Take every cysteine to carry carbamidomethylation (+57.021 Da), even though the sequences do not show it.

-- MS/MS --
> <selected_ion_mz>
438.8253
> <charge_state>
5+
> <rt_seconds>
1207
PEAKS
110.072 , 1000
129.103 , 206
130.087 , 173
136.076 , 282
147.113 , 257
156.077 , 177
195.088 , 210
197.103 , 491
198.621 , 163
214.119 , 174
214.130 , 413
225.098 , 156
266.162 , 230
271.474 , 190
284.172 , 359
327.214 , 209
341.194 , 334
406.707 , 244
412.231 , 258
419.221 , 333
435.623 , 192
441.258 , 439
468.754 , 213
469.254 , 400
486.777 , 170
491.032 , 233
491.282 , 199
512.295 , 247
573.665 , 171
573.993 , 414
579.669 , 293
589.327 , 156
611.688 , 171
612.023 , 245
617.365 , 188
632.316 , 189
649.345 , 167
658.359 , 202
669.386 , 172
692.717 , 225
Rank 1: GRINATSHVIQHPM(+15.99)YGAGHK 0.99
Formula: C94H148N32O27S
Calculated mass: 2189.0912 Da
Protein match: Dual E2 ubiquitin-conjugating enzyme/E3 ubiquitin-protein ligase BIRC6 (BIRC6, Q9NR09)
Species: Homo sapiens
Neutral mass: 2189.090 Da
Peak annotations:
m/z 147.11: y(1)
m/z 284.17: y(2)
m/z 341.19: y(3)
m/z 412.23: y(4)
m/z 469.25: y(5)
m/z 632.32: y(6)
m/z 214.13: b(2)
m/z 327.21: b(3)
m/z 441.26: b(4)
m/z 512.30: b(5)
m/z 419.22: b(8)++
m/z 468.75: b(9)++
m/z 589.33: b(11)++
m/z 129.10: y(1)-H2O
m/z 130.09: y(1)-NH3
m/z 266.16: y(2)-H2O
m/z 197.10: b(2)-NH3
m/z 649.35: b(12)-NH3++
m/z 195.09: GH internal
m/z 225.10: SH internal
m/z 110.07: Imm-H
m/z 136.08: Imm-Y

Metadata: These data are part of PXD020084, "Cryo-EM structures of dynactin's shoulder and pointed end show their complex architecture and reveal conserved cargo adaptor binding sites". This sample is of Homo sapiens origin. Purified dynactin crosslinked with BS3, acetone precipitated, reduced, alkylated, Lys-C/trypsin digested; crosslinks enriched by SCX or peptide SEC fractionation; nanoLC on 50 cm EASY-Spray column, Orbitrap Fusion Lumos data-dependent acquisition. The proteins underwent trypsin digestion. The spectra were recorded on Orbitrap Fusion Lumos.